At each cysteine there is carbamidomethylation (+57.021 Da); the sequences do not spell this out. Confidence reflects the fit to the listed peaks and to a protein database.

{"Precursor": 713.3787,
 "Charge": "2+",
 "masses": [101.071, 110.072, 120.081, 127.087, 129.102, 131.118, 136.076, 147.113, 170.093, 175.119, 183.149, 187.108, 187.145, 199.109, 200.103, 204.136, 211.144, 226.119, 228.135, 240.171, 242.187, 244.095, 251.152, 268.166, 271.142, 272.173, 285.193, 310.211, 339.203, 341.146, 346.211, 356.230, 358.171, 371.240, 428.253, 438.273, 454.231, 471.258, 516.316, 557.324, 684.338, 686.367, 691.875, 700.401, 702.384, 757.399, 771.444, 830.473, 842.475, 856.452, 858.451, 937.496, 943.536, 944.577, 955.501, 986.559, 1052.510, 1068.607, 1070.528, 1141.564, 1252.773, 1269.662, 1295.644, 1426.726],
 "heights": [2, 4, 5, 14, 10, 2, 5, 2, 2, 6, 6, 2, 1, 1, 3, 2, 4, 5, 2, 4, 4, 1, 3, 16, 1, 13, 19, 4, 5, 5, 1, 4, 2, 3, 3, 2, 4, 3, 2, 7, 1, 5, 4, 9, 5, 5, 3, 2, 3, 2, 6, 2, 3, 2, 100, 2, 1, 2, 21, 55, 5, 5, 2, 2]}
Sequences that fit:
  IK(carb)ADPTAEWVPR, medium
  (carb)-IKADPTAEWVPR, very low
Positional isomers that this scan does not fully resolve.
Fragment assignments, taking the likeliest candidate: 955.501 -> y8, 1141.564 -> y10, 1070.528 -> y9, 285.193 -> b2, 268.166 -> b2-17, 272.173 -> y2, 557.324 -> y4, 175.119 -> y1, 858.451 -> y7, 339.203 -> b3-17, 757.399 -> y6, 686.367 -> y5, 356.230 -> b3, 454.231 -> b4-17, 471.258 -> b4, 371.240 -> y3, 358.171 -> internal K(carb)AD, 937.496 -> y8-18, 1295.644 -> y11-17, 1052.510 -> y9-18, 684.338 -> internal PTAEWV, 199.109 -> internal PT

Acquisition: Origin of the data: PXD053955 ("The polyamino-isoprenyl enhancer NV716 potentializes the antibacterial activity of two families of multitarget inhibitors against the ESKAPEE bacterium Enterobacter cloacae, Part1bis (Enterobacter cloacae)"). This sample is of Enterobacter cloacae origin. Digested with trypsin. For these measurements the instrument was Q Exactive Plus. The software merged each recognised isotope cluster into one peak at charge 1.